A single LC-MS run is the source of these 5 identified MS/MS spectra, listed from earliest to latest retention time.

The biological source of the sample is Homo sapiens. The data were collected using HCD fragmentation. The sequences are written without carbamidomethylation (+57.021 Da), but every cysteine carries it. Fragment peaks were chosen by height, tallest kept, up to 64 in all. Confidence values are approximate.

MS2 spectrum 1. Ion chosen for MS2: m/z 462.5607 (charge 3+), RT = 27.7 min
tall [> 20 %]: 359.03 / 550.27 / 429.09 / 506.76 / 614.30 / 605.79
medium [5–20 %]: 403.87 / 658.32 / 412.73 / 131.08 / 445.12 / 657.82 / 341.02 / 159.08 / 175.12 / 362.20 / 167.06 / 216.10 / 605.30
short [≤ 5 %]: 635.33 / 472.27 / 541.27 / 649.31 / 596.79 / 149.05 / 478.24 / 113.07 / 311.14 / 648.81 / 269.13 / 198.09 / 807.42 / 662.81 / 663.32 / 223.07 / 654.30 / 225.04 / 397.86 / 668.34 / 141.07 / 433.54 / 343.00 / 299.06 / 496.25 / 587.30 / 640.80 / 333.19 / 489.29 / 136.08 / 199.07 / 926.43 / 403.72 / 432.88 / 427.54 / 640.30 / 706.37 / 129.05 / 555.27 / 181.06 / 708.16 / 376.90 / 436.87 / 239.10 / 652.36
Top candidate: ASQSGMTAYGTRR (prob. 99%)
Intensity explained: 52% | Bond coverage: 10 of 12 | Protein's organism: Homo sapiens
Fragment matches: 175.12: y1 +R; 489.29: y4 +GTR; 652.36: y5 +Y; 362.20: y6(2+) +A; 412.73: y7(2+) +T; 478.24: y8(2+) +M; 506.76: y9(2+) +G; 550.27: y10(2+) +S; 614.30: y11(2+) +Q; 657.82: y12(2+) +S; 159.08: b2 +AS; 472.27: y4-NH3; 635.33: y5-NH3; 807.42: y7-NH3; 403.72: y7-H2O(2+); 541.27: y10-H2O(2+); 605.30: y11-H2O(2+); 605.79: y11-NH3(2+); 648.81: y12-H2O(2+); 649.31: y12-NH3(2+); 141.07: b2-H2O; 269.13: b3-H2O; 131.08: a2; 198.09: internal SQ-H2O; 216.10: internal SQ; 136.08: immonium Y; 658.32: y12(2+)+i

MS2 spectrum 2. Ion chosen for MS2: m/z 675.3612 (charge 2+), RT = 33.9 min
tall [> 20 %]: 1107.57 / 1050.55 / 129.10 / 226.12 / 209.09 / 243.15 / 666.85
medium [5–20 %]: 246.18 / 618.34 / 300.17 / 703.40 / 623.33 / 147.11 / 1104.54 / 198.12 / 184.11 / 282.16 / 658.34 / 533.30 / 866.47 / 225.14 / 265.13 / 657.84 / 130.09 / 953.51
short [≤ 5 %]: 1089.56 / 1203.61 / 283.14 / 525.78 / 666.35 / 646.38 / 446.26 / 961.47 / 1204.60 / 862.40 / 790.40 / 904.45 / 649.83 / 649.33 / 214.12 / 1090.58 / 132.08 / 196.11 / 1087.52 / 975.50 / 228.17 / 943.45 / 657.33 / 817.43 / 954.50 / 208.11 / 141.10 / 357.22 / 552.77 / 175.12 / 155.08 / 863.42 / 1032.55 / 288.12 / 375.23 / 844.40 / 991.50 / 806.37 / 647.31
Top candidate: NKGPSYGLSAEVK (prob. 99%)
Intensity explained: 76% | Bond coverage: 12 of 12
Fragment matches: 147.11: y1 +K; 246.18: y2 +V; 375.23: y3 +E; 446.26: y4 +A; 533.30: y5 +S; 646.38: y6 +L; 703.40: y7 +G; 866.47: y8 +Y; 953.51: y9 +S; 1050.55: y10 +P; 525.78: y10(2+); 1107.57: y11 +G; 618.34: y12(2+) +K; 243.15: b2 +NK; 300.17: b3 +G; 647.31: b6 +PSY; 817.43: b8 +GL; 975.50: b10 +SA; 1104.54: b11 +E; 552.77: b11(2+); 1203.61: b12 +V; 129.10: y1-H2O; 130.09: y1-NH3; 228.17: y2-H2O; 357.22: y3-H2O; 1032.55: y10-H2O; 1089.56: y11-H2O; 225.14: b2-H2O; 226.12: b2-NH3; 282.16: b3-H2O; 283.14: b3-NH3; 666.35: precursor-H2O(2+); 666.85: precursor-NH3(2+); 155.08: internal GP; 288.12: internal SAE

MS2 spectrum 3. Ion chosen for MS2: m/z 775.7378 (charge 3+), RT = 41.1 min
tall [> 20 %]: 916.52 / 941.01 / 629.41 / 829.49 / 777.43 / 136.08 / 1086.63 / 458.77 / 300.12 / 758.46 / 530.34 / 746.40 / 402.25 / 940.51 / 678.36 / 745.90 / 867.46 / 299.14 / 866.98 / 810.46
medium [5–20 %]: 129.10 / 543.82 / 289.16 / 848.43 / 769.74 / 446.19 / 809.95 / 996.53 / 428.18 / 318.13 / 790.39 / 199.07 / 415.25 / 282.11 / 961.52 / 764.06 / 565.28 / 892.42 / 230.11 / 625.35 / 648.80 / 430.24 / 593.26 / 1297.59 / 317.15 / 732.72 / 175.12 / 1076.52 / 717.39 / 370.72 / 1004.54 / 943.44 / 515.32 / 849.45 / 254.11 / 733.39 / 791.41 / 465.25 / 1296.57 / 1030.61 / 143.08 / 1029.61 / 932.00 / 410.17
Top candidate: (ac)-SSTQFNKGPSYGLSAEVKNRL (prob. 99%)
Intensity explained: 72% | Bond coverage: 16 of 20 | Protein's organism: Homo sapiens
Fragment matches: 402.25: y3 +NRL; 530.34: y4 +K; 629.41: y5 +V; 758.46: y6 +E; 829.49: y7 +A; 415.25: y7(2+); 916.52: y8 +S; 458.77: y8(2+); 1029.61: y9 +L; 515.32: y9(2+); 1086.63: y10 +G; 543.82: y10(2+); 625.35: y11(2+) +Y; 717.39: y13(2+) +PS; 745.90: y14(2+) +G; 809.95: y15(2+) +K; 866.98: y16(2+) +N; 940.51: y17(2+) +F; 1004.54: y18(2+) +Q; 732.72: y20(3+) +ST; 318.13: b3 +(ac)-SST; 446.19: b4 +Q; 593.26: b5 +F; 892.42: b8 +NKG; 1076.52: b10 +PS; 1296.57: b12 +YG; 648.80: b12(2+); 370.72: y6-H2O(2+); 932.00: y17-NH3(2+); 199.07: b2-H2O; 300.12: b3-H2O; 428.18: b4-H2O; 769.74: precursor-H2O(3+); 230.11: internal TQ; 317.15: internal STQ; 136.08: immonium Y; 746.40: y14(2+)+i; 810.46: y15(2+)+i; 941.01: y17(2+)+i; 1030.61: y9+i

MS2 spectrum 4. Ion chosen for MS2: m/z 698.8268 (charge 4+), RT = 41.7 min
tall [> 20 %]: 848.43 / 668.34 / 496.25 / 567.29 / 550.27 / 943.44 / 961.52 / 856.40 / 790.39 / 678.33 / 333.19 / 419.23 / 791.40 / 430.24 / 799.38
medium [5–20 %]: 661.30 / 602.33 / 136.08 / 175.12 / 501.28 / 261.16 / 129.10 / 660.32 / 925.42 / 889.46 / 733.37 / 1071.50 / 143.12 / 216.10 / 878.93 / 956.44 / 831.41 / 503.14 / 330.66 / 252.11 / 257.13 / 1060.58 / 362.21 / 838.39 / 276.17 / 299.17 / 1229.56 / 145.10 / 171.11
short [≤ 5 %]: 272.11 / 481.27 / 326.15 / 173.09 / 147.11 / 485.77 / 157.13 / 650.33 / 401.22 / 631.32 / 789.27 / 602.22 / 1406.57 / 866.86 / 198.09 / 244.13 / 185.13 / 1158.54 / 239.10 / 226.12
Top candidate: GQCVIGLQM(ox)GTNKCASQSGMTAYGTR (prob. 90%)
Intensity explained: 50% | Bond coverage: 12 of 25 | Protein's organism: Homo sapiens
Fragment matches: 175.12: y1 +R; 276.17: y2 +T; 333.19: y3 +G; 496.25: y4 +Y; 567.29: y5 +A; 668.34: y6 +T; 799.38: y7 +M; 856.40: y8 +G; 943.44: y9 +S; 1071.50: y10 +Q; 1158.54: y11 +S; 1229.56: y12 +A; 925.42: b17(2+); 550.27: y5-NH3; 650.33: y6-H2O; 838.39: y8-H2O; 143.12: internal IG-CO; 145.10: internal TA-CO; 171.11: internal IG; 173.09: internal TA; 198.09: internal TN-H2O; 216.10: internal TN; 299.17: internal GLQ; 401.22: internal GTNK; 136.08: immonium Y

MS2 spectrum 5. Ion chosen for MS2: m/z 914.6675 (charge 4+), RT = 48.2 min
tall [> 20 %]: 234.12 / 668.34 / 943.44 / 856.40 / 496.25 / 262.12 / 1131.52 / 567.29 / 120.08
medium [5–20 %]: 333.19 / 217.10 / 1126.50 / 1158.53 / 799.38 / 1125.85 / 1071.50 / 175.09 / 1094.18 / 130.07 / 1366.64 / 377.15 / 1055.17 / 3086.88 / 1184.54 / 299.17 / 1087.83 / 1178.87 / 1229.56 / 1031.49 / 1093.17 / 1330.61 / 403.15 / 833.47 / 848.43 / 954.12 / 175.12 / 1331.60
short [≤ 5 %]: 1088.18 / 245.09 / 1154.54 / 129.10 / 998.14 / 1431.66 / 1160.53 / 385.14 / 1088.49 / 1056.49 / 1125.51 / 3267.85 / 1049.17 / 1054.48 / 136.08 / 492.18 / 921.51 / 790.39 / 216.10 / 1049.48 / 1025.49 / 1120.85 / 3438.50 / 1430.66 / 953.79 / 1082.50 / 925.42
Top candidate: FDDATMKAGQCVIGLQMGTNKCASQSGMTAYGTR (prob. 90%)
Intensity explained: 44% | Bond coverage: 11 of 33 | Protein's organism: Homo sapiens
Fragment matches: 175.12: y1 +R; 333.19: y3 +GT; 496.25: y4 +Y; 567.29: y5 +A; 668.34: y6 +T; 799.38: y7 +M; 856.40: y8 +G; 943.44: y9 +S; 1071.50: y10 +Q; 1158.53: y11 +S; 1229.56: y12 +A; 925.42: y9-H2O; 1054.48: y10-NH3; 245.09: b2-H2O; 216.10: internal TN; 299.17: internal GLQ; 377.15: internal SGMT; 403.15: internal DDAT; 120.08: immonium F; 136.08: immonium Y